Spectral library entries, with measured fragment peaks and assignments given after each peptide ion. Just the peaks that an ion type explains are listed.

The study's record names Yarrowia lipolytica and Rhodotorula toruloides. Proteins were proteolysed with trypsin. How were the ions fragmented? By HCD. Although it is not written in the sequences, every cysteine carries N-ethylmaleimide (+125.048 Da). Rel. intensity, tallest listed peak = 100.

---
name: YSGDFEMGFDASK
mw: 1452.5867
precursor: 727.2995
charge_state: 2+
productMz: [136.075, 1203.500, 755.339, 1290.529, 223.107, 624.298, 1031.453, 884.380, 251.102, 120.080, 1146.474, 423.151, 420.207, 129.102, 305.181, 147.112, 866.370, 290.113, 567.277, 234.144, 320.123, 260.085, 233.092]
abundance: [100, 86, 63, 60, 50, 49, 43, 42, 27, 24, 20, 17, 14, 13, 13, 12, 10, 10, 8, 7, 7, 7, 6]
annotation: ["imm. Y", "y11+", "y7+", "y12+", "a2+", "y6+", "y9+", "y8+", "b2+", "imm. F", "y10+", "b4+", "y4+", "y1-H2O+", "y3+", "y1+", "y8-H2O+", "b3-H2O+", "y5+", "y2+", "int GDF", "int SGD", "b2-H2O+"]
Est. probability: 0.99

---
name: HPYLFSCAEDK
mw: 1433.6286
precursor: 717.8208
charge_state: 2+
productMz: [708.817, 235.118, 1297.572, 1200.518, 649.290, 110.070, 147.112, 262.139, 129.101, 380.170, 777.306, 136.075, 130.086]
abundance: [100, 26, 23, 19, 18, 17, 13, 12, 10, 7, 7, 6, 6]
annotation: ["precursor-H2O++", "b2+", "y10+", "y9+", "y10++", "imm. H", "y1+", "y2+", "y1-H2O+", "b3-H2O+", "y6+", "imm. Y", "y1-NH3+"]
Est. probability: 0.99

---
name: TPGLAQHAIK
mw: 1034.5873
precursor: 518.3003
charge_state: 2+
productMz: [467.778, 837.495, 667.389, 171.113, 419.251, 509.296, 147.112, 388.707, 199.107, 256.129, 889.488, 780.474, 776.406, 260.197, 468.290, 341.219, 596.352, 129.102, 934.543, 130.086, 331.235, 369.213, 155.081, 353.188, 445.248, 408.199, 268.165, 379.702, 110.071, 422.239, 604.318, 238.119, 334.199, 351.202, 871.487, 390.740, 127.087, 440.253]
abundance: [100, 46, 29, 18, 14, 13, 13, 11, 10, 9, 9, 8, 8, 7, 7, 7, 6, 6, 6, 5, 5, 4, 3, 3, 3, 2, 2, 2, 2, 2, 2, 2, 2, 2, 2, 2, 2, 1]
annotation: ["y9++", "y8+", "y6+", "a2+", "y8++", "precursor-H2O++", "y1+", "b8++", "b2+", "b3+", "b9+", "y7+", "b8+", "y2+", "y4+", "a4+", "y5+", "y1-H2O+", "y9+", "y1-NH3+", "y3+", "b4+", "int PG", "b7++", "b9++", "int AQHA", "int PGL", "b8-H2O++", "imm. H", "b5-H2O+", "int PGLAQH", "b3-H2O+", "y6++", "b4-H2O+", "b9-H2O+", "y7++", "int PG-CO", "b5+"]
Est. probability: 0.99

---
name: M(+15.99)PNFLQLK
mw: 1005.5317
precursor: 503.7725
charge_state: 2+
productMz: [120.080, 471.773, 129.101, 147.112, 430.254, 762.450, 494.768, 260.196, 648.408, 359.171, 495.261, 501.338, 130.085, 388.255, 181.096, 371.229, 245.094]
abundance: [100, 39, 12, 11, 9, 9, 8, 8, 6, 6, 5, 5, 5, 5, 4, 3, 3]
annotation: ["imm. F", "precursor-CH4SO++", "y1-H2O+", "y1+", "y7++", "y6+", "precursor-H2O++", "y2+", "y5+", "int PNF", "precursor-NH3++", "y4+", "y1-NH3+", "y3+", "b2-CH4SO+", "y3-NH3+", "b2+"]
Est. probability: 0.99